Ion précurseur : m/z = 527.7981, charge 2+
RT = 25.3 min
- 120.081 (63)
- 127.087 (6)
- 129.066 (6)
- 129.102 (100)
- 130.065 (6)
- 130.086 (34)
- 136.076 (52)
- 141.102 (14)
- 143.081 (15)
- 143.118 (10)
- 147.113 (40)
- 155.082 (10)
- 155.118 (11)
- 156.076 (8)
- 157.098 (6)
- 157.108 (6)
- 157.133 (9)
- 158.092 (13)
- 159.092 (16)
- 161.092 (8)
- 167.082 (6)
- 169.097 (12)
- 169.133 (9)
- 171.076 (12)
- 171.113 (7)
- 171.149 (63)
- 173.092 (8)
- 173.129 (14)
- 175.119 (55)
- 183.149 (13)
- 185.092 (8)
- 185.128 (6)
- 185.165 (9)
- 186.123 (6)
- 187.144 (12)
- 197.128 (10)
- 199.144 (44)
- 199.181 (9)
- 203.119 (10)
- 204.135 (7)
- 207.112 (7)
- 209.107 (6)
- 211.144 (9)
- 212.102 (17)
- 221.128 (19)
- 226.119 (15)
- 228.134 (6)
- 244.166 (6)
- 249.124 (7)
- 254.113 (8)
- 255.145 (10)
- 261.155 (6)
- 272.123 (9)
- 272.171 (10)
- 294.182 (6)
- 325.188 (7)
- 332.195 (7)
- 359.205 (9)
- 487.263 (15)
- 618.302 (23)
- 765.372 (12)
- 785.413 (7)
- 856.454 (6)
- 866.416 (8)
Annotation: 147.11 y1; 261.16 y2; 332.20 y3; 785.41 y7; 856.45 y8; 199.14 b2; 129.10 y1-H2O; 130.09 y1-NH3; 171.15 a2; 325.19 PNL internal
Proposed sequence: VVAPNLEANK [almost certain, 99%]
Molecular formula: C46H79N13O15 | Theoretical neutral mass: 1053.5819 Da | Mass error: -0.2 ppm | Explained intensity: 32% | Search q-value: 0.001 | Precursor neutral mass: 1053.582 Da

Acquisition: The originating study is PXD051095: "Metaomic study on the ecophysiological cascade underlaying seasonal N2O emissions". Sample details: organism: wastewater treatment plant microbial community; extract: total protein, tryptic peptides. The digestion used trypsin. Peptides were fragmented with HCD and the spectra were recorded on Q Exactive Plus.